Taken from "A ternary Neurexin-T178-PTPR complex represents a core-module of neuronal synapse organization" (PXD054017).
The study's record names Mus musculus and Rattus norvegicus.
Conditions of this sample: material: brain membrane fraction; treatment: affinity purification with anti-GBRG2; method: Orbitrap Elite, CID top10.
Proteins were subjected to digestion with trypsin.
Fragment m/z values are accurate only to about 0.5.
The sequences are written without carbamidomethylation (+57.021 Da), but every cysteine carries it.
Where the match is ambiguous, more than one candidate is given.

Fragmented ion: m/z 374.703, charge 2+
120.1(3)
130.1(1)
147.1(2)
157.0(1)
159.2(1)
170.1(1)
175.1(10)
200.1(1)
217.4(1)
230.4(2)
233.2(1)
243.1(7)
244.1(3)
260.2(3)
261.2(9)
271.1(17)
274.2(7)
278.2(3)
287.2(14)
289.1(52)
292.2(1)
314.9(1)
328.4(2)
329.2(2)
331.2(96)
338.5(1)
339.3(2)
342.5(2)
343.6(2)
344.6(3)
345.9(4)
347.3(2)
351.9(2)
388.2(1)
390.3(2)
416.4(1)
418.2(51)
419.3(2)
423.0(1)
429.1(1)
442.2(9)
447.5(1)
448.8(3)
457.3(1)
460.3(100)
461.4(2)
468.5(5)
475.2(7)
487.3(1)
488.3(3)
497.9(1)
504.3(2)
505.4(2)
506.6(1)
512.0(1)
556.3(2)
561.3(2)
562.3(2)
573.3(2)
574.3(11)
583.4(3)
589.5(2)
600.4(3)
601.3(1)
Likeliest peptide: ICGSALK
Match probability: 20%
Not ruled out: LCGSALK (20%); SSSRSPK (5%); something else (55%)
What each peak is (top candidate): 147.1 y1 | 260.2 y2 | 331.2 y3 | 475.2 y5 | 274.2 b2 | 243.1 y2-NH3 | 574.3 a6 | 418.2 y4 or b4